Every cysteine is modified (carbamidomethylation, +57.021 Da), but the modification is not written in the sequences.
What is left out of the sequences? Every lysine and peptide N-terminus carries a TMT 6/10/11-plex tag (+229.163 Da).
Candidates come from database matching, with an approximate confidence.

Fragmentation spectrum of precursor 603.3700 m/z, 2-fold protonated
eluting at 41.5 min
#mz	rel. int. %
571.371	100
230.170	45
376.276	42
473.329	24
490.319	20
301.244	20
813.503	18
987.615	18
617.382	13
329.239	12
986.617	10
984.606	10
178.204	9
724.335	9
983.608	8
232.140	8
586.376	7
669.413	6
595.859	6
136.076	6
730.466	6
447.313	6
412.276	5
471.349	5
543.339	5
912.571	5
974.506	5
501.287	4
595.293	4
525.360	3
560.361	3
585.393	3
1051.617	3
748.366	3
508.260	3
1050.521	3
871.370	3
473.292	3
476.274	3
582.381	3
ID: VM[Oxidation]IGSPK (99%)
Formula: C48[13C]8H98N10[15N]2O14S
Share of listed intensity explained: 66%
Observed mass: 1204.725 Da
Annotation: {"230.17": "tag ion", "301.24": "a1", "329.24": "b1", "376.28": "y1", "412.28": "b2-CH4SO", "473.33": "y2", "476.27": "b2", "525.36": "b3-CH4SO", "543.34": "y3-NH3", "560.36": "y3", "571.37": "precursor-CH4SO++", "582.38": "b4-CH4SO", "617.38": "y4", "669.41": "b5-CH4SO", "730.47": "y5", "813.50": "y6-CH4SO"}

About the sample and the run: The sample comes from Mus musculus. enzyme=trypsin. These are HCD spectra acquired on Orbitrap Fusion Lumos.